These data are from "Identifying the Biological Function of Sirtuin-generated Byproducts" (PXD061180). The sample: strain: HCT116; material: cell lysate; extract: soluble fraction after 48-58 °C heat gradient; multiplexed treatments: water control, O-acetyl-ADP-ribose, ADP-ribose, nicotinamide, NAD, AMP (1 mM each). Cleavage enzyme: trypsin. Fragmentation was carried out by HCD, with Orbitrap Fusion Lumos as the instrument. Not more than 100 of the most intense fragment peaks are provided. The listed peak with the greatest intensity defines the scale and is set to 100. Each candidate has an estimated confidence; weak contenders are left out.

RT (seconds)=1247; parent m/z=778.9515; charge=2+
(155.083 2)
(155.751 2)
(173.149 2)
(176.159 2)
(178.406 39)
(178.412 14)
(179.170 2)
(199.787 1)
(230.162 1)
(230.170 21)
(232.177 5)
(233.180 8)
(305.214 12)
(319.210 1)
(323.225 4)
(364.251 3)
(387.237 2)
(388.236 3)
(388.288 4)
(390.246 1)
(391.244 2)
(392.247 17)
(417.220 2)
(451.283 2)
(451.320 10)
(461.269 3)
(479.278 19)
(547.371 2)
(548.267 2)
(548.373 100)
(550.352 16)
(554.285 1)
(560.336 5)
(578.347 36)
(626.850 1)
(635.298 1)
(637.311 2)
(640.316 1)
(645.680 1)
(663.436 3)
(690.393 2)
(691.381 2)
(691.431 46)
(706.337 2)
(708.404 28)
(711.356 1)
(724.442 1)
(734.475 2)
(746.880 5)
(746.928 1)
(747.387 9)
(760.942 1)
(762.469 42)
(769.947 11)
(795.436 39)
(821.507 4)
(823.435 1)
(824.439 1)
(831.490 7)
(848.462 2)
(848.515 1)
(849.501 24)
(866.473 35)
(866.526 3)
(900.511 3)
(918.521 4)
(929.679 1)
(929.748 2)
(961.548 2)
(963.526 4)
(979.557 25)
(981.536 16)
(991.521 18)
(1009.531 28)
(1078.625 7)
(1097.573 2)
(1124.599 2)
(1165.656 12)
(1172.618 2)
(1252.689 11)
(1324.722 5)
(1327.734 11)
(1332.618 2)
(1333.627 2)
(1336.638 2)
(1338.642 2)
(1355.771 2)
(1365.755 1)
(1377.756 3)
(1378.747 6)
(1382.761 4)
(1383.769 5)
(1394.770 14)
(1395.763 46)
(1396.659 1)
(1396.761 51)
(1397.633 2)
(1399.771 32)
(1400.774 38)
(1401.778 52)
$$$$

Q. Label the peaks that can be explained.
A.
mz,ion
451.320,y1
548.373,y2
708.404,y3
795.436,y4
866.473,y5
979.557,y6
1078.625,y7
1165.656,y8
392.247,b1
479.278,b2
578.347,b3
691.431,b4
762.469,b5
849.501,b6
1009.531,b7
690.393,y3-H2O
691.381,y3-NH3
848.462,y5-H2O
961.548,y6-H2O
461.269,b2-H2O
560.336,b3-H2O
831.490,b6-H2O
991.521,b7-H2O
364.251,a1
451.283,a2
550.352,a3
663.436,a4
734.475,a5
821.507,a6
981.536,a7
769.947,p-H2O++
305.214,tag ion

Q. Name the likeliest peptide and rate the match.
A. [+304.2071]-SSVLASC[+57.0215]PK[+304.2071] 99%

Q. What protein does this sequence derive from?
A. Transcription factor A, mitochondrial (TFAM, Q00059), residues 43 to 51.

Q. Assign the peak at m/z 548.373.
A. m/z 548.373 is due to y2, that is, the last 2 residues (PK), charge 1+.

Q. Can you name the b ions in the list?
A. b1, b2, b3, b4, b5, b6 and b7.